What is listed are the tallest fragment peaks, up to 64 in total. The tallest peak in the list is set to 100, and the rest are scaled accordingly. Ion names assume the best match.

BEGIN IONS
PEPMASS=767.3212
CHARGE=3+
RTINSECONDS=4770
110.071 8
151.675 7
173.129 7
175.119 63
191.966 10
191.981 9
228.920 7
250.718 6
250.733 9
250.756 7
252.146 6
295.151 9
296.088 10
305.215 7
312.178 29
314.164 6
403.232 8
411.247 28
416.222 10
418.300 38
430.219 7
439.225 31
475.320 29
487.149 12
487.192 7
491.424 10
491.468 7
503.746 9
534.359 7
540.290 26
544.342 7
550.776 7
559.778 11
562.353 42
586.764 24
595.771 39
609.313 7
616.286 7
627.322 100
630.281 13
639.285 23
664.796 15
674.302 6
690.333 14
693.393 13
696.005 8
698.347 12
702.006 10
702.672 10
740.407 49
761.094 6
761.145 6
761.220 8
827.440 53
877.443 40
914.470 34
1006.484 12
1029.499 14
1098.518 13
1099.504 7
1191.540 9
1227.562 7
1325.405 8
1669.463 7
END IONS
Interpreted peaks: 110.07 H immonium | 175.12 y1 | 295.15 y2-NH3 | 305.22 intact tag | 312.18 y2 | 314.16 y5²⁺ | 411.25 y3 | 418.30 b1 | 475.32 b2 | 534.36 a3 | 540.29 y4 | 544.34 b3-H2O | 562.35 b3 | 609.31 y5-H2O | 627.32 y5 | 693.39 b4 | 740.41 y6 | 827.44 y7 | 877.44 b6-H3PO4 | 914.47 y8 | 1006.48 b7-H3PO4 | 1029.50 y9 | 1098.52 y10-H3PO4 | 1227.56 y11-H3PO4
Top hit: [TMTpro]-IGSMS[Phospho]DES[Phospho]DSSLSEVHR
Probability: 0.99
Modified residues: a TMTpro tag on the N-terminus, phosphorylation on S5 and phosphorylation on S8; Monoisotopic mass: 2298.9401 Da; Share of listed intensity explained: 60%; Residues the ladder does not order: S5-S8

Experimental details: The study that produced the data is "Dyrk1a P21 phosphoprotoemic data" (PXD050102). Species of origin: Mus musculus. Sample conditions: material: whole brain; time: postnatal day 21; extract: phosphopeptide immunoaffinity enrichment. Proteolysis was carried out with trypsin. Which instrument and fragmentation? Orbitrap Fusion and HCD.